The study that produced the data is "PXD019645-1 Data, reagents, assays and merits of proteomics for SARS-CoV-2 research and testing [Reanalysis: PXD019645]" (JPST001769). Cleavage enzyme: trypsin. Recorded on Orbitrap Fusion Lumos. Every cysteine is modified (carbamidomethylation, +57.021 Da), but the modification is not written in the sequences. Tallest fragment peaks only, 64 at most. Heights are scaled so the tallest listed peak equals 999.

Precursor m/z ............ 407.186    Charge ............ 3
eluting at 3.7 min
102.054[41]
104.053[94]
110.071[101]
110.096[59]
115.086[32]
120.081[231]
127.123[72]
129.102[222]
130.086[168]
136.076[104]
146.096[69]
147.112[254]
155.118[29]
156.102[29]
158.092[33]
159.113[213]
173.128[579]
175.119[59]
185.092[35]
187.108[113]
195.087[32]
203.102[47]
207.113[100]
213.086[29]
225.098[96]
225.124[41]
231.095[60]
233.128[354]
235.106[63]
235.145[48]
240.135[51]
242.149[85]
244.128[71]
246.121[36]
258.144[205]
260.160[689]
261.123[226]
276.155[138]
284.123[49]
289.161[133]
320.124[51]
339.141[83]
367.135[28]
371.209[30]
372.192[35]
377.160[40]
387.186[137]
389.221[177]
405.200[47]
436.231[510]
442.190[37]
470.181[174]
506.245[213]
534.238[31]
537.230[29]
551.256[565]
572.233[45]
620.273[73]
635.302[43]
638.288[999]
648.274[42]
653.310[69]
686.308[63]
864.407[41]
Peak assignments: 102.054 Imm-E, 104.053 Imm-M, 110.071 Imm-H, 120.081 Imm-F, 129.102 y1-H2O, 130.086 y1-NH3, 147.112 y1, 203.102 y3(2+), 258.144 y2-H2O, 276.155 y2, 284.123 b6(2+), 339.141 int(SHGG), 387.186 y3-H2O, 405.200 y3, 470.181 b5, 506.245 y4, 635.302 y5-H2O, 653.310 y5, 864.407 y8
Top hit: MSHGGPFTEEK
Assignment confidence: near certain, 99%
Modified residues: none; Chemical formula: C52H78N14O18S; Intensity explained: 27%; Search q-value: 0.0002